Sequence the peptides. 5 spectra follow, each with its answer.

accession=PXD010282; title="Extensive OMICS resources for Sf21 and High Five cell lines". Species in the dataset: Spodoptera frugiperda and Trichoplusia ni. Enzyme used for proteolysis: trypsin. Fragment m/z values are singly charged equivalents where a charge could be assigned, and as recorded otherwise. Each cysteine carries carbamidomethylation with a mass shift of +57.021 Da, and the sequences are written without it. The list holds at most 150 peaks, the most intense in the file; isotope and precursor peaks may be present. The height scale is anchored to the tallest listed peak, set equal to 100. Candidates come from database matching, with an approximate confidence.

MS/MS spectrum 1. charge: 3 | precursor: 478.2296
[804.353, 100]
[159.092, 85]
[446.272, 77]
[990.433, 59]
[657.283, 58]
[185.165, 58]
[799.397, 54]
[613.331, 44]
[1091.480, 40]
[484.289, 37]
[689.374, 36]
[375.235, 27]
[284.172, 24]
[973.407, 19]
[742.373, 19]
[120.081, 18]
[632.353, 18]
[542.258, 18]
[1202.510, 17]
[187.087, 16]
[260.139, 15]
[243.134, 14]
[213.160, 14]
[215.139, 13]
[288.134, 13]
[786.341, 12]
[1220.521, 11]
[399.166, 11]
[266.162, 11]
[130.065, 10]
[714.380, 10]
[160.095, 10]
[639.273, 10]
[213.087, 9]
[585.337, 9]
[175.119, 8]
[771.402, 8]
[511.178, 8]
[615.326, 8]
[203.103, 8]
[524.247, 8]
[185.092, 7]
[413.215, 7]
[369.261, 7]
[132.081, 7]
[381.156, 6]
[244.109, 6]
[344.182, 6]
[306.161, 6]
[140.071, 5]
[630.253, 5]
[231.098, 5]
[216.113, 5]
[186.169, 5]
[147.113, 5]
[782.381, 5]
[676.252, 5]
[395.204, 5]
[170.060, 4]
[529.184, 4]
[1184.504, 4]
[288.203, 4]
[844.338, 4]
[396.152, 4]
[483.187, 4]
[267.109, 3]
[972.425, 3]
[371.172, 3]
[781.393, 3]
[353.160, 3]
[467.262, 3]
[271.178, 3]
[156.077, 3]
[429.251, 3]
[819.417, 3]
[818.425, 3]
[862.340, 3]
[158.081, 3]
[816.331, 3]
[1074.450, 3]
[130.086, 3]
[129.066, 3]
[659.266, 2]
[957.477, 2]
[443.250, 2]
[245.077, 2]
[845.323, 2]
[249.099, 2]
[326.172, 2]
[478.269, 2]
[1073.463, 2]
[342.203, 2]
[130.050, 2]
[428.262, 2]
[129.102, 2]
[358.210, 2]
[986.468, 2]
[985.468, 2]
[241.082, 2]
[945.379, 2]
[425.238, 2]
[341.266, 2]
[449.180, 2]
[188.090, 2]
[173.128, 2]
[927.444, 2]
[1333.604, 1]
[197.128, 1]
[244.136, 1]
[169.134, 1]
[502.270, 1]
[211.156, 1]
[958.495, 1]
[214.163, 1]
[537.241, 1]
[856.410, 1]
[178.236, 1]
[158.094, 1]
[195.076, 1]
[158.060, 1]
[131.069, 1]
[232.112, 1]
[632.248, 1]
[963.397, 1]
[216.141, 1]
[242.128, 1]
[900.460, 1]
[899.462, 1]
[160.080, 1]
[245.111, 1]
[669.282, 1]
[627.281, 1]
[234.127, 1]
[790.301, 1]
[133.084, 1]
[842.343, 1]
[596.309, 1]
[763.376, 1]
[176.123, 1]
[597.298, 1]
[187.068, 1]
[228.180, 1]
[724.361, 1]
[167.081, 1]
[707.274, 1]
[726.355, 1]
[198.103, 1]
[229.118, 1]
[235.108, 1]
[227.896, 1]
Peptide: VIETWFDEEHK, 99%
Fragment assignments: 120.08 is Imm-F | 129.10 is y1-H2O | 130.09 is y1-NH3 | 147.11 is y1 | 159.09 is Imm-W | 160.10 is Imm-W 13C | 185.17 is a2 | 186.17 is a2 13C | 198.10 is y3-H2O++ | 203.10 is int. ET-CO | 213.09 is int. ET-H2O | 213.16 is b2 | 214.16 is b2 13C | 215.14 is int. IE-CO | 216.14 is int. IE-CO 13C | 231.10 is int. ET | 243.13 is int. IE | 244.14 is int. IE 13C | 245.08 is int. DE | 249.10 is int. EH-H2O | 260.14 is int. TW-CO | 266.16 is y2-H2O | 267.11 is int. EH | 284.17 is y2 | 288.13 is int. TW | 326.17 is int. IET-H2O | 342.20 is b3 | 344.18 is int. IET | 395.20 is y3-H2O | 396.15 is int. EEH | 413.22 is y3 | 425.24 is b4-H2O | 443.25 is b4 | 449.18 is int. WFD | 511.18 is int. DEEH | 524.25 is y4-H2O | 537.24 is y8-H2O++ | 542.26 is y4 | 639.27 is y5-H2O | 657.28 is y5 | 786.34 is y6-H2O | 804.35 is y6 | 972.43 is y7-H2O | 973.41 is y7-NH3 | 990.43 is y7 | 1073.46 is y8-H2O | 1074.45 is y8-NH3 | 1091.48 is y8 | 1202.51 is y9-H2O | 1220.52 is y9 | 1333.60 is y10

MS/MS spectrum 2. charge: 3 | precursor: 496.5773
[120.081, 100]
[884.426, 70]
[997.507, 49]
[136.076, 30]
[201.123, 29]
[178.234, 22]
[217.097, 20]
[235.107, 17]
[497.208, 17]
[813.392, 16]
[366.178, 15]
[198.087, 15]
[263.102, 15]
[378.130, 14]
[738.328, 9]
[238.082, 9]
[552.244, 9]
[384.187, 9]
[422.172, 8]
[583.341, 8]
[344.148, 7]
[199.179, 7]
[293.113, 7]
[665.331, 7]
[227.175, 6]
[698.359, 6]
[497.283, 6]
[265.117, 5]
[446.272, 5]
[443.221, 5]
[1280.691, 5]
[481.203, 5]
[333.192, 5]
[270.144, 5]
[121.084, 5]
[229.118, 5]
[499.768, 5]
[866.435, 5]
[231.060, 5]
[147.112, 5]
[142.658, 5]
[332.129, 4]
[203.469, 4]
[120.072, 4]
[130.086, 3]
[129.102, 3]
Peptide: FDDILADDHLWK, 99%
Protein match: F-box/WD repeat-containing protein 9-like isoform X1 (LOC113502021, A0A7E5WFJ1)
Fragment assignments: 120.08 is Imm-F | 121.08 is Imm-F 13C | 129.10 is y1-H2O | 130.09 is y1-NH3 | 147.11 is y1 | 199.18 is int. IL-CO | 201.12 is int. DI-CO | 227.18 is int. IL | 229.12 is int. DI | 231.06 is int. DD | 235.11 is a2 | 263.10 is b2 | 333.19 is y2 | 366.18 is int. DHL | 378.13 is b3 | 446.27 is y3 | 481.20 is int. DDHL | 583.34 is y4 | 698.36 is y5 | 813.39 is y6 | 884.43 is y7 | 997.51 is y8

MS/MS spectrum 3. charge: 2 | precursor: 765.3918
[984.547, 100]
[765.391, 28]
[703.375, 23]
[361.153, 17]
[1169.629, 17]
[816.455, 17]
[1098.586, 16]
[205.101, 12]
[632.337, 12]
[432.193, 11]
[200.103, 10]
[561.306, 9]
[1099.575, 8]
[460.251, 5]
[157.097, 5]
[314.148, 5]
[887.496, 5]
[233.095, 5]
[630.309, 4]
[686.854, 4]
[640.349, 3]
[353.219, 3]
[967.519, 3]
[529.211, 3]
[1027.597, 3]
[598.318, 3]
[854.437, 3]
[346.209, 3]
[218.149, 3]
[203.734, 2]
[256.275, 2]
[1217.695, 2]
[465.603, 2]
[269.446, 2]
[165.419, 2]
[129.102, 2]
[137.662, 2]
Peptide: TMQANPALAATNGAAK, 99%
Fragment assignments: 129.10 is y1-H2O | 200.10 is int. QA | 205.10 is a2 | 218.15 is y2 | 233.10 is b2 | 314.15 is int. QAN | 346.21 is y4 | 353.22 is int. PALA | 361.15 is b3 | 432.19 is b4 | 460.25 is y5 | 529.21 is b5-NH3 | 561.31 is y6 | 632.34 is y7 | 640.35 is y14-H2O++ | 703.38 is y8 | 765.39 is precursor++ | 816.46 is y9 | 887.50 is y10 | 967.52 is y11-NH3 | 984.55 is y11 | 1098.59 is y12 | 1169.63 is y13

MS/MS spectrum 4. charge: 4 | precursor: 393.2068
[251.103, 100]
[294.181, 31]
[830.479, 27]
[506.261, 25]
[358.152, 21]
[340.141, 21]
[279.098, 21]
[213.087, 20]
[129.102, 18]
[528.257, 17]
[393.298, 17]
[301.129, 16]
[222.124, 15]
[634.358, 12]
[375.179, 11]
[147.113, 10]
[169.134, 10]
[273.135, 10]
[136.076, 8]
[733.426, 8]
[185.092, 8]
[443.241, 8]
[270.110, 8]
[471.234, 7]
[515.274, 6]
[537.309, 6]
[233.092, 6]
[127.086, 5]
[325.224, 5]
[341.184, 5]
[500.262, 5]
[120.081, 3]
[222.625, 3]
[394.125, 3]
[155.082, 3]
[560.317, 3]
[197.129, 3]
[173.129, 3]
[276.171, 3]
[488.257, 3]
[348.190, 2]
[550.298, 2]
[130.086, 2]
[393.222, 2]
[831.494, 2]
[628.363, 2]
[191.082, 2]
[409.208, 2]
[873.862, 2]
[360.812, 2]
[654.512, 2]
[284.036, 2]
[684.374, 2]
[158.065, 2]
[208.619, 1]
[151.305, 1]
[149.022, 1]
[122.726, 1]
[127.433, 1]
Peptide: HYGIGPDPVKPDFK, 99%
Protein match: Glycerol-3-phosphate phosphatase-like (LOC113501275, A0A7E5WDB9)
Fragment assignments: 120.08 is Imm-F | 127.09 is int. GP-CO | 129.10 is y1-H2O | 130.09 is y1-NH3 | 136.08 is Imm-Y | 147.11 is y1 | 155.08 is int. GP | 169.13 is int. PV-CO | 185.09 is int. PD-CO | 197.13 is int. PV | 213.09 is int. PD | 270.11 is int. GPD | 273.14 is a2 | 276.17 is y2-H2O | 294.18 is y2 | 301.13 is b2 | 325.22 is int. PVK | 340.14 is b3-H2O | 341.18 is int. KPD | 348.19 is y9+++ | 358.15 is b3 | 409.21 is y3 | 443.24 is a4 | 471.23 is b4 | 500.26 is a5 | 506.26 is y4 | 528.26 is b5 | 550.30 is y10++ | 634.36 is y5 | 684.37 is int. PVKPDF | 733.43 is y6 | 830.48 is y7

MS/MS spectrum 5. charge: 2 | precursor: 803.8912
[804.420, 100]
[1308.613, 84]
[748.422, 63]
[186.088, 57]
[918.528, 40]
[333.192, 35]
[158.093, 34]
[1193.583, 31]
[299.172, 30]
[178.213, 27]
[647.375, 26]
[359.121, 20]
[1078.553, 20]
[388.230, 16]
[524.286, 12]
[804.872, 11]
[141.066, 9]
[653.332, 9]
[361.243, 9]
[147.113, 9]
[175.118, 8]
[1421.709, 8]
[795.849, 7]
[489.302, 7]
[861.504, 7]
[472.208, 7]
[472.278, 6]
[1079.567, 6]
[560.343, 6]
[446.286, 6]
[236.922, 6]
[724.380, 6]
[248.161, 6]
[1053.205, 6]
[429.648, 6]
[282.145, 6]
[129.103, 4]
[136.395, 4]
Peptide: NALDDCGLTSAQLTK, 99%
Fragment assignments: 129.10 is y1-H2O | 147.11 is y1 | 158.09 is a2 | 186.09 is b2 | 248.16 is y2 | 282.15 is b3-NH3 | 299.17 is b3 | 361.24 is y3 | 472.28 is y4-NH3 | 489.30 is y4 | 560.34 is y5 | 647.38 is y6 | 748.42 is y7 | 861.50 is y8 | 918.53 is y9 | 1078.55 is y10 | 1193.58 is y11 | 1308.61 is y12 | 1421.71 is y13